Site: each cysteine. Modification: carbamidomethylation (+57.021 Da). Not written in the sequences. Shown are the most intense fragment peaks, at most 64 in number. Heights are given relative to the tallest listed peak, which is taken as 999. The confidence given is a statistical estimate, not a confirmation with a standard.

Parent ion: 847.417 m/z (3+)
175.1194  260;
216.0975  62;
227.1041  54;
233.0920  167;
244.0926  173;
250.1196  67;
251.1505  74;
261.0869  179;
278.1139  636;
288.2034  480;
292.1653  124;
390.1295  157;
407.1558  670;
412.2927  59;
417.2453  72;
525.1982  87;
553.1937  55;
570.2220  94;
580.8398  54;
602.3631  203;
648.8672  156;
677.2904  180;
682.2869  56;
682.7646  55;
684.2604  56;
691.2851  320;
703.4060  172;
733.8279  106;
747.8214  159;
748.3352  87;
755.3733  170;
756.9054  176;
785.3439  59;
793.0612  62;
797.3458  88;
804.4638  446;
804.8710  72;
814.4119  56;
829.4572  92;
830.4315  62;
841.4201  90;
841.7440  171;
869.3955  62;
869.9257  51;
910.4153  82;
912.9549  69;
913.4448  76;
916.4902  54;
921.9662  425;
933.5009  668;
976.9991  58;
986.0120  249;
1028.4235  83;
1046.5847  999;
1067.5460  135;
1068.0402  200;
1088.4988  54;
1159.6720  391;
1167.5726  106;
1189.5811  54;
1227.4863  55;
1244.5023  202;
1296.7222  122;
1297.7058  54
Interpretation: YNEYKSQDSEHLLETTGKELR
Estimated probability: 0.99
PTMs: none | Calculated mass: 2539.2191 Da | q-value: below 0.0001
Assignments: 1046.5847: y9; 407.1558: b3; 933.5009: y8; 278.1139: b2; 288.2034: y2; 804.4638: y7; 921.9662: y16²⁺; 1159.6720: y10; 691.2851: b11²⁺; 175.1194: y1; 986.0120: y17²⁺; 602.3631: y5; 1244.5023: b10; 1068.0402: y18²⁺ isotope; 261.0869: b2-NH3; 756.9054: y13²⁺; 244.0926: internal NE; 703.4060: y6; 841.7440: precursor-NH3³⁺; 747.8214: b12²⁺; 390.1295: b3-NH3; 648.8672: y11²⁺; 1067.5460: y18²⁺; 292.1653: internal YK; 1296.7222: y11; 570.2220: b4; 841.4201: precursor-H2O³⁺; 1028.4235: b8; 910.4153: b15-H2O²⁺; 913.4448: y16-NH3²⁺; 251.1505: internal HL; 417.2453: y3; 912.9549: y16-H2O²⁺; 250.1196: a2; 216.0975: internal SQ; 793.0612: y20³⁺; 785.3439: b6; 976.9991: y17-H2O²⁺; 814.4119: y14²⁺; 682.2869: b11-H2O²⁺; 682.7646: b11-NH3²⁺; 553.1937: b4-NH3; 1227.4863: b10-NH3; 869.9257: y15-NH3²⁺

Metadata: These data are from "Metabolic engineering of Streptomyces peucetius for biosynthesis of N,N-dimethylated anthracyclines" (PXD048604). The sample analysed here came from Streptomyces peucetius subsp. caesius. Enzyme: trypsin. Tandem mass spectra were obtained on Q Exactive HF by means of HCD fragmentation.